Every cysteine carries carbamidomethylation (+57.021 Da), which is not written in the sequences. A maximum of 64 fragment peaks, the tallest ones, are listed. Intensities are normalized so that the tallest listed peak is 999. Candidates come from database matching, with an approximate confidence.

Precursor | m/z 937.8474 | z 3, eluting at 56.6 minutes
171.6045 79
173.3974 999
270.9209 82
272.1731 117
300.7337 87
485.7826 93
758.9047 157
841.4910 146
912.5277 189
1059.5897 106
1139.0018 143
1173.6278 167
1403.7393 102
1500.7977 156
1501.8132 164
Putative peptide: DVLLVQM[Oxidation]AGLIAAPMVNFASALNALPR, fair; or DVLLVQMAGLIAAPM[Oxidation]VNFASALNALPR, speculative
Organism: Ferrimicrobium acidiphilum
Neutral mass: 2810.520 Da
Peak identities (first sequence): y2 at 272.1731, y8 at 841.4910, y9 at 912.5277, y10 at 1059.5897, y11 at 1173.6278, y13 at 1403.7393, y14 at 1500.7977, y14 isotope at 1501.8132

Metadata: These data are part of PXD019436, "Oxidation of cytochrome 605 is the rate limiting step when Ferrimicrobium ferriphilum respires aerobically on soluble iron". The material is from Ferrimicrobium acidiphilum DSM 19497. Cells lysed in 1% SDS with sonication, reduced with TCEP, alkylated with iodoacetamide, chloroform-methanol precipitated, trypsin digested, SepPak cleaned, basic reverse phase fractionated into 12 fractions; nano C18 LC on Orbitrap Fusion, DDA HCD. The digestion used trypsin. The measurements used Orbitrap Fusion as the mass spectrometer and HCD for fragmentation.